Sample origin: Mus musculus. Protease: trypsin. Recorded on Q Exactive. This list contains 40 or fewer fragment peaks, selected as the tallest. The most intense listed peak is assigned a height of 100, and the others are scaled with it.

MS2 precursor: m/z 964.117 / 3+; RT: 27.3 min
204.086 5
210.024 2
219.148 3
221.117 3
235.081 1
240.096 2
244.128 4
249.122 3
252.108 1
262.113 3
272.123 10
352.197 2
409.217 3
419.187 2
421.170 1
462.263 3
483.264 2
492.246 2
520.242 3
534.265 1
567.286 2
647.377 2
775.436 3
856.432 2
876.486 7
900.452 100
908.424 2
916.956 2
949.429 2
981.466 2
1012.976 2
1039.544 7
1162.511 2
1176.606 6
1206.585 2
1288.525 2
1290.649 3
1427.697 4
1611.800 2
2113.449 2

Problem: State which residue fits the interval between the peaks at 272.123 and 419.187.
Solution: Delta = 147.064; match: phenylalanine (F) (residue mass 147.068).

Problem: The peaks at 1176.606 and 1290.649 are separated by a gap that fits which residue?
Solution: The two peaks differ by 114.043; this matches asparagine (N), residue mass 114.043.

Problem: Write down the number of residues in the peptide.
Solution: 24 residues.

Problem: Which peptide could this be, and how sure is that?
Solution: GDVFTC[+57.0215]SVM[+15.9949]HEALHNHYTQK[+57.0215]SISR - 90%

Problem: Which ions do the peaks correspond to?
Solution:
244.128: a3
272.123: b3
419.187: b4
462.263: y4
520.242: b5
647.377: y5
775.436: y6
876.486: y7
1012.976: y16++
1039.544: y8
1176.606: y9
1290.649: y10
1427.697: y11
1611.800: y13

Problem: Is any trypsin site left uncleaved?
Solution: No.

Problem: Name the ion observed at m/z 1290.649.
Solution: The m/z 1290.649 peak is y10, meaning the last 10 residues (NHYTQKSISR), charge 1+.

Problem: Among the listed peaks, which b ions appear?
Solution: b3, b4 and b5.